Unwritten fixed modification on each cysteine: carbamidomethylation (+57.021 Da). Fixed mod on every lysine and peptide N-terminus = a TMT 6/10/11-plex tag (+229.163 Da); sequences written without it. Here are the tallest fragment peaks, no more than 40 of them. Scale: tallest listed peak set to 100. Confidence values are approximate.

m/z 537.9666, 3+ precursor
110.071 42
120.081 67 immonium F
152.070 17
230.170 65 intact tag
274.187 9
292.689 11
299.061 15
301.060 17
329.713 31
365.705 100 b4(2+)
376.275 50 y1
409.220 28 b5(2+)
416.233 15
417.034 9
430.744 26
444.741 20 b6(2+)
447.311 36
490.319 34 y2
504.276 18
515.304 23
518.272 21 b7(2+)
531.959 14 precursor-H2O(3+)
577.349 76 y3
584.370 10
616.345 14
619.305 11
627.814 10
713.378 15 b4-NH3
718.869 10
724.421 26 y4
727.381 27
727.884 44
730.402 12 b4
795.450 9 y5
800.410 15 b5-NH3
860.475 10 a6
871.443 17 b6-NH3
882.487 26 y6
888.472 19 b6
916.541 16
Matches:
- RTQDSAFSNK (99%)
Modified residues: only the fixed ones
Formula: C63[13C]8H116N18[15N]2O22
Calculated mass: 1610.8782 Da
Mass error: -0.2 ppm
Explained intensity: 60%
Backbone bonds with an ion: 6 of 9
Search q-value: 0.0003

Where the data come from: The material is from Gallus gallus. Conditions of this sample: strain: specific-pathogen-free chicken; material: bursa of Fabricius; fraction: 5. The protein sample was treated with trypsin for digestion. Fragment spectra were generated by HCD and measured on Q Exactive Plus.